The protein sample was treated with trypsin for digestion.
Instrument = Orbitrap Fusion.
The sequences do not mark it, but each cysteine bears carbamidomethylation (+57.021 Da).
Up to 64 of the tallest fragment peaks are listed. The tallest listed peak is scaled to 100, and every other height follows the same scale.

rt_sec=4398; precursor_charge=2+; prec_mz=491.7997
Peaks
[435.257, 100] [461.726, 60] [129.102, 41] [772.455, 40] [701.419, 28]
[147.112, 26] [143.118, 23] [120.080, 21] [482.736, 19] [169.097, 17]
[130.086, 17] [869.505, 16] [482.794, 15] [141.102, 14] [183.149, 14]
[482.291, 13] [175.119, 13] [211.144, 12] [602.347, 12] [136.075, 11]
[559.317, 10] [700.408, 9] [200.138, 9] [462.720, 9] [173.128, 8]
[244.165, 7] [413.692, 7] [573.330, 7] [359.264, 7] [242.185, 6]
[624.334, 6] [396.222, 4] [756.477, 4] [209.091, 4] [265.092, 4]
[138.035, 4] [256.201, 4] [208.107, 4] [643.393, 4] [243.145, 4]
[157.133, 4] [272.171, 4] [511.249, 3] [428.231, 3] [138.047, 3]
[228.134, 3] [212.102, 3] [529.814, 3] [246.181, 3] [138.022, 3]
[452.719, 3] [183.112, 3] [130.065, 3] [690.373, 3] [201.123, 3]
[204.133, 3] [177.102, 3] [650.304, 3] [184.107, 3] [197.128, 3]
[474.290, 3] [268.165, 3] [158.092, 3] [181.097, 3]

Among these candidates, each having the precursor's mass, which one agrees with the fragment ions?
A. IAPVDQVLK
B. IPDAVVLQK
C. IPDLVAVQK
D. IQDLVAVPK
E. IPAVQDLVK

Answer: E
In terms of matched b and y ions, the counts are 8 for A, 6 for B, 5 for C, 4 for D and 11 for E.

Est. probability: 99%
Peaks accounted for: 147.112 [y1], 246.181 [y2], 359.264 [y3], 474.290 [y4], 602.347 [y5], 701.419 [y6], 772.455 [y7], 869.505 [y8], 435.257 [y8(2+)], 211.144 [b2], 624.334 [b6], 129.102 [y1-H2O], 130.086 [y1-NH3], 183.149 [a2], 482.794 [p-H2O(2+)], 141.102 [int(PA-CO)], 169.097 [int(PA)], 200.138 [int(VQ-CO)], 228.134 [int(VQ)], 268.165 [int(PAV)], 396.222 [int(PAVQ)], 511.249 [int(PAVQD)]